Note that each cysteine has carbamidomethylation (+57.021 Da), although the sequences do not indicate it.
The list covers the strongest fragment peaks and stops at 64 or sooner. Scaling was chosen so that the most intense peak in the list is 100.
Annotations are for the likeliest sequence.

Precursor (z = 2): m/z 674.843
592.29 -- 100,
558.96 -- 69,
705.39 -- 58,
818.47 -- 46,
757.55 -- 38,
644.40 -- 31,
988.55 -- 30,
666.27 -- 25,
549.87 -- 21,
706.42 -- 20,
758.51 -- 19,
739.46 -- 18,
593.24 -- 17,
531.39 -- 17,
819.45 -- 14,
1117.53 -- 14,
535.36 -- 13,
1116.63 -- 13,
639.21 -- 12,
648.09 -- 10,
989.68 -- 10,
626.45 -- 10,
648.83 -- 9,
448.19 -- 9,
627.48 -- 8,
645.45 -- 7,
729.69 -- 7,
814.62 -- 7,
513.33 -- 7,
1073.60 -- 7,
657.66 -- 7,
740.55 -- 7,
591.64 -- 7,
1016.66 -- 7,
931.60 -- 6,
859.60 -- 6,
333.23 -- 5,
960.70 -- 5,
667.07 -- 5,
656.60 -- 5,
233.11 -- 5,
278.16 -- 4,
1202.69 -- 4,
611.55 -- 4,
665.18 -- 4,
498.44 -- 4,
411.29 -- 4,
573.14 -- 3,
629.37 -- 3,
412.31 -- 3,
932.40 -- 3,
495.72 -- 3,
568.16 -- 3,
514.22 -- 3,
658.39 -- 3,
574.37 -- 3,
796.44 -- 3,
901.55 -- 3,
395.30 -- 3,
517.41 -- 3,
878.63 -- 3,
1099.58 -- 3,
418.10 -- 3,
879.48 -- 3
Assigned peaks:
m/z 233.11: b2
m/z 418.10: b4
m/z 448.19: y4
m/z 513.33: b5-H2O
m/z 531.39: b5
m/z 535.36: y5
m/z 549.87: y11-H2O 2+
m/z 558.96: y11 2+
m/z 592.29: y6
m/z 593.24: y6 M+1
m/z 626.45: b6-H2O
m/z 644.40: b6
m/z 645.45: b6 M+1
m/z 705.39: y7
m/z 706.42: y7 M+1
m/z 739.46: b7-H2O
m/z 757.55: b7
m/z 758.51: b7 M+1
m/z 796.44: b8-H2O
m/z 814.62: b8
m/z 818.47: y8
m/z 819.45: y8 M+1
m/z 901.55: b9
m/z 931.60: y9
m/z 932.40: y9 M+1
m/z 988.55: y10
m/z 989.68: y10 M+1
m/z 1016.66: b10
m/z 1073.60: b11
m/z 1099.58: y11-NH3
m/z 1116.63: y11
m/z 1202.69: b12
Best candidate: TMQGLILGSDGEK, very high, 99%
Modifications: none
Chemical formula: C56H97N15O21S
Calculated monoisotopic mass: 1347.6704 Da
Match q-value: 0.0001
Taxon: Eubacterium limosum
Neutral mass: 1347.671 Da

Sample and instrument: This one is from Eubacterium limosum. Proteome of Eubacterium limosum grown on gamma-butyrobetaine to identify enzymes for its demethylation. Four biological replicate cultures were analyzed; comparison to lactate-grown cells comes from earlier datasets. Conditions of this sample: strain: ATCC 8486; genome: CP019962.1; material: cells; treatment: gamma-butyrobetaine as growth substrate; dose: 50 mM; medium: defined anaerobic low salt medium. The protein sample was treated with trypsin for digestion. Instrument | Orbitrap Fusion. Expect fragment mass errors of up to 0.5 m/z.